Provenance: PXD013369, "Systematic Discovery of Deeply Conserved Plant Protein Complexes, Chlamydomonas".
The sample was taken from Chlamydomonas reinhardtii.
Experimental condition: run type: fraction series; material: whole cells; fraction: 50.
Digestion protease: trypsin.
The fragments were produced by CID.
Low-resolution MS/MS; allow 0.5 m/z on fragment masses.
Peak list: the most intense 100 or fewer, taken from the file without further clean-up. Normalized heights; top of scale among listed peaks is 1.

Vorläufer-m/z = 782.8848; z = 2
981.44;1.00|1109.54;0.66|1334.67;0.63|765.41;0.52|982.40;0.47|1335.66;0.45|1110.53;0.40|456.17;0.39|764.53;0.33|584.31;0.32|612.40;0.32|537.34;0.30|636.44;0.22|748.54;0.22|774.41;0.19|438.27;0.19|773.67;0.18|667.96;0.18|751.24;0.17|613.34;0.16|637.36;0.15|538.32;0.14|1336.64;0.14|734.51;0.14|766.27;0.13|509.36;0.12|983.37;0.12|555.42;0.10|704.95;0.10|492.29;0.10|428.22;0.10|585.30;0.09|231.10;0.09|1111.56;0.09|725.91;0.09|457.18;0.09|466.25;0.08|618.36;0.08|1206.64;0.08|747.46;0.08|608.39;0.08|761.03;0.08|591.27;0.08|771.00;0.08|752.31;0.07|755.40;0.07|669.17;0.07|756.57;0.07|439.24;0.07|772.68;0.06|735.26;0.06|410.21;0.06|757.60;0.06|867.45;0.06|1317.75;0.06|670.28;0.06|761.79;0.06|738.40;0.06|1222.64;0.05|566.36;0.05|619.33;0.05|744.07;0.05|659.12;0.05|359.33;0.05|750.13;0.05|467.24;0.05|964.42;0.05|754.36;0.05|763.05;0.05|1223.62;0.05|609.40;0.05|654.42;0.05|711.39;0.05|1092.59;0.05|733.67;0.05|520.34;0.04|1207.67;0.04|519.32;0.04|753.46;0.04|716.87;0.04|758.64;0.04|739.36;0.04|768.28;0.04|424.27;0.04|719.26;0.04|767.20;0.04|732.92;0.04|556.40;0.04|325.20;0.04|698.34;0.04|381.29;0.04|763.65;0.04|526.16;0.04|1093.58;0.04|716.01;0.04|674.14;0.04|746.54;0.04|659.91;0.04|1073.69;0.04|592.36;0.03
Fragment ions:
- 231.10: y2
- 456.17: y4
- 698.34: y6
- 981.44: y9
- 1109.54: y10
- 1222.64: y11
- 704.95: y13²⁺
- 754.36: y14²⁺
- 738.40: b8
- 867.45: b9
- 1206.64: b12
- 1334.67: b13
- 325.20: b4-H2O
- 438.27: b5-H2O
- 566.36: b6-H2O
- 428.22: a5
- 555.42: y10²⁺ or b11²⁺
- 584.31: b6 or y5
- 773.67: p-H2O²⁺
- 457.18: y4 isotope
- 982.40: y9 isotope
- 1110.53: y10 isotope
- 1207.67: b12 isotope
- 1223.62: y11 isotope
- 1335.66: b13 isotope
Possible sequences:
* GVGELKPGENQPQPD	99%
Precursor mass error: +1.4 ppm; Cleavages seen: 10 of 14; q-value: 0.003; Observed mass: 1563.755 Da; Order taken from the database: G3-E4, P7-G8, N10-Q11, P14-D15